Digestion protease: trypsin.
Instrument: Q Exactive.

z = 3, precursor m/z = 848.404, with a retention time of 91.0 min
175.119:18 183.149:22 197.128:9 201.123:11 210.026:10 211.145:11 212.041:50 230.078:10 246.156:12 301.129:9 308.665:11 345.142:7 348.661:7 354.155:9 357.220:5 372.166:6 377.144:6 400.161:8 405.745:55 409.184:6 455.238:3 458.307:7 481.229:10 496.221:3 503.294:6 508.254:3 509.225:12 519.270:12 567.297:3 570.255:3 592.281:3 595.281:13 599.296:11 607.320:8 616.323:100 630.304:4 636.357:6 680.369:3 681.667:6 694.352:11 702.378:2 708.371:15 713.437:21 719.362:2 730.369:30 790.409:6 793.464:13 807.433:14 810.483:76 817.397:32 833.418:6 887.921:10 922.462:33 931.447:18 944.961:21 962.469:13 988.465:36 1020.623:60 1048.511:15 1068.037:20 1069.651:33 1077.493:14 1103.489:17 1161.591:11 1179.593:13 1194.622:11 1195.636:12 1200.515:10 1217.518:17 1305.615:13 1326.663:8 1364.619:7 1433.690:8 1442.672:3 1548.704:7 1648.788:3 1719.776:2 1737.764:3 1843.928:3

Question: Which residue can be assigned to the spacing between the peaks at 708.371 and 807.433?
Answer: Peak-to-peak difference 99.062; matches valine (V), residue mass 99.068.

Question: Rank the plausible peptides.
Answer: ISGAEIHVGDSLFNN(+0.98)GNSNPLC(+57.02)AR
Probability correct: 95%

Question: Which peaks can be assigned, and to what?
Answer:
- y5, 616.323
- y9, 988.465
- y7, 817.397
- y6, 730.369
- y8, 931.447
- y1, 175.119
- y10, 1103.489
- y11, 1217.518
- b7, 708.371
- b11-H2O, 1048.511
- b8, 807.433
- b12, 1179.593
- y2, 246.156
- y4, 519.270
- b2, 201.123
- y5++, 308.665
- b12-H2O, 1161.591
- y5-NH3, 599.296
- y11-NH3, 1200.515
- b13, 1326.663
- y12, 1364.619
- internal SGAE, 345.142
- internal HVGD, 409.184
- internal FNN(+0.98), 377.144
- a7, 680.369